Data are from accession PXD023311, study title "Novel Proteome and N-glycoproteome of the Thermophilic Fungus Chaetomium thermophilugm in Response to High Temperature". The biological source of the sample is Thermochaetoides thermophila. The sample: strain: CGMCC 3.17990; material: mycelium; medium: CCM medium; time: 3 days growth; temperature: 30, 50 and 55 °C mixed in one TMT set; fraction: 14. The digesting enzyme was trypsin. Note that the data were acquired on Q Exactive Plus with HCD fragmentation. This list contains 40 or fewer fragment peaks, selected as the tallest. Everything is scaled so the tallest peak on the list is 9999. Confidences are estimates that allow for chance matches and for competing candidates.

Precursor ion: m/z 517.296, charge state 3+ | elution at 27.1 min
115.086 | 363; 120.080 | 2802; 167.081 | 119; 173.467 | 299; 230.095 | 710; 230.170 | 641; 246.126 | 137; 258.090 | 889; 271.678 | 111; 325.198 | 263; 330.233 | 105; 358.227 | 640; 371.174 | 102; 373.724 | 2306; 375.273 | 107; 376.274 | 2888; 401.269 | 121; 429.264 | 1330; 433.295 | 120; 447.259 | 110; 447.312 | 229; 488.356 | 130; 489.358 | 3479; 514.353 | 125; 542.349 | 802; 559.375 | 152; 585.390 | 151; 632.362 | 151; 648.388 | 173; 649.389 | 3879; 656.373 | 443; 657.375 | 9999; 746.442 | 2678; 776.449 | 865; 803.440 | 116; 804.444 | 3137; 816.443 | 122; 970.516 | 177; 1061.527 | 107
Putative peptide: [TMT6plex]-QALDFPC[Carbamidomethyl]LK[TMT6plex] (99%)
Mods: a TMT 6/10/11-plex tag on the N-terminus, carbamidomethylation on C7 and a TMT 6/10/11-plex tag on K9
Elemental formula: C65[13C]8H118N14[15N]2O18S
Theoretical neutral mass: 1548.8740 Da
Matched intensity: 93%
Bonds covered: 8 of 8
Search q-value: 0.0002
From protein: cyclin-dependent kinase (CTHT_0036610, G0S7K2)
Protein positions: 375-383
Species: Chaetomium thermophilum
Measured neutral mass: 1548.866 Da
Peaks accounted for:
115.086 | 363 <?>; 120.080 | 2802 <imm F>; 167.081 | 119 <?>; 173.467 | 299 <?>; 230.095 | 710 <int PC[Carbamidomethyl]-CO>; 230.170 | 641 <cleaved tag>; 246.126 | 137 <?>; 258.090 | 889 <int PC[Carbamidomethyl]>; 271.678 | 111 <?>; 325.198 | 263 <y3++>; 330.233 | 105 <a1>; 358.227 | 640 <b1>; 371.174 | 102 <int PC[Carbamidomethyl]L>; 373.724 | 2306 <y4++>; 375.273 | 107 <?>; 376.274 | 2888 <y1>; 401.269 | 121 <a2>; 429.264 | 1330 <b2>; 433.295 | 120 <?>; 447.259 | 110 <y5++>; 447.312 | 229 <?>; 488.356 | 130 <?>; 489.358 | 3479 <y2>; 514.353 | 125 <a3>; 542.349 | 802 <b3>; 559.375 | 152 <?>; 585.390 | 151 <?>; 632.362 | 151 <y3-NH3>; 648.388 | 173 <?>; 649.389 | 3879 <y3>; 656.373 | 443 <?>; 657.375 | 9999 <b4>; 746.442 | 2678 <y4>; 776.449 | 865 <a5>; 803.440 | 116 <?>; 804.444 | 3137 <b5>; 816.443 | 122 <?>; 970.516 | 177 <?>; 1061.527 | 107 <b7>